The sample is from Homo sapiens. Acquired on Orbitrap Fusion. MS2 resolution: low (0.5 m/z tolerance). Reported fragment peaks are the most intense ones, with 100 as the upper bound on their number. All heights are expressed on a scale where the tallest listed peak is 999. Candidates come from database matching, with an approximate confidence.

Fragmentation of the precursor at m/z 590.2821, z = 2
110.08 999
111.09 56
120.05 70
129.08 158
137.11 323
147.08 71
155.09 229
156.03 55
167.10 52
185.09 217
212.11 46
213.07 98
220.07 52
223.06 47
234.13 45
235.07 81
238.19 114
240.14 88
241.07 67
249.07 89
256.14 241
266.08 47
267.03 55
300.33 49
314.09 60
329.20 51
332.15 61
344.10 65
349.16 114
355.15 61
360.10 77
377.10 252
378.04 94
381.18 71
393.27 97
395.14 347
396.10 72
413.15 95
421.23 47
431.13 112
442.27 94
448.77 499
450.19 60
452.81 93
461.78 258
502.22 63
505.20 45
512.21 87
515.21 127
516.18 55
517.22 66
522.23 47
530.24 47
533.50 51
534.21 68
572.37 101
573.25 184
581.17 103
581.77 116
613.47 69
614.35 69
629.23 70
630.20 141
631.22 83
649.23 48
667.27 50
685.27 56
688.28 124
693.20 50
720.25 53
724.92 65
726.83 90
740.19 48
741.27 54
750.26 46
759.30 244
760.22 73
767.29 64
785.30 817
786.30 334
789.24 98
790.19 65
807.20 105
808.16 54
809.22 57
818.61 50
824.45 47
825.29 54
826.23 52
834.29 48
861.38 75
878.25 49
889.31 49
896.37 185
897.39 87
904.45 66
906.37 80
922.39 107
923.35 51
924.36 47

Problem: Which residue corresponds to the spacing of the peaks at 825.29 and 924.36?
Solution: The two peaks differ by 99.07; this matches valine (V), residue mass 99.07.

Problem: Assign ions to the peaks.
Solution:
- y1 +K[+8.0142], 155.09
- y2 +T, 256.14
- y3 +V, 355.15
- y4 +S, 442.27
- y5 +M, 573.25
- y6 +D, 688.28
- y7 +P, 785.30
- y7 2+, 393.27
- y8 +H, 922.39
- y8 2+, 461.78
- b3 +EQH, 395.14
- b7, 825.29
- b7 2+, 413.15
- b8 +V, 924.36
- y1-H2O, 137.11
- y7-H2O, 767.29
- y8-H2O, 904.45
- b2-H2O, 240.14
- b3-H2O, 377.10
- b6-H2O, 720.25
- b7-H2O, 807.20
- b8-H2O, 906.37
- a8, 896.37
- p-H2O 2+, 581.17
- Imm-H, 110.08
- b3 M+1, 396.10
- y7 M+1, 786.30
- y8 M+1, 923.35

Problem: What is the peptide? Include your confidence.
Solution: EQHPDMSVTK[+8.0142] 99%